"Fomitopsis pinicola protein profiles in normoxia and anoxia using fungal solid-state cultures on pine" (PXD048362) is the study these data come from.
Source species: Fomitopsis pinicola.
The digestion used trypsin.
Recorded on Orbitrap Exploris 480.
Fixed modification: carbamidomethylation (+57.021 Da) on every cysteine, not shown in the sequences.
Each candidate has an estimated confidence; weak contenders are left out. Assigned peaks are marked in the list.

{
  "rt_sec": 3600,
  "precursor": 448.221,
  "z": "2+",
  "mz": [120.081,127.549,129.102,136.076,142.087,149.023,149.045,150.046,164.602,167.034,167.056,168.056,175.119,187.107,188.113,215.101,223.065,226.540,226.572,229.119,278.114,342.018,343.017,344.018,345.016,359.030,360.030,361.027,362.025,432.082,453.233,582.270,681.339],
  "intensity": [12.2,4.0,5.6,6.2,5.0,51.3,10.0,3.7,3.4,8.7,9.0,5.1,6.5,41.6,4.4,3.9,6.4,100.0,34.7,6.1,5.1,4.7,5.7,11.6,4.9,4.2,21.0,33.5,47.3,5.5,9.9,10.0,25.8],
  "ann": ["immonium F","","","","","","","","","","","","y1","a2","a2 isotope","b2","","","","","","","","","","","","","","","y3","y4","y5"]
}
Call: DVVEMFR
Estimated confidence: good
Modified residues: none
Formula: C39H62N10O12S
Theoretical neutral mass: 894.4269 Da
Bonds covered: 4 of 6
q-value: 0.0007
Neutral mass: 894.427 Da
Residues whose order the peaks leave open: D1-V2, M5-F6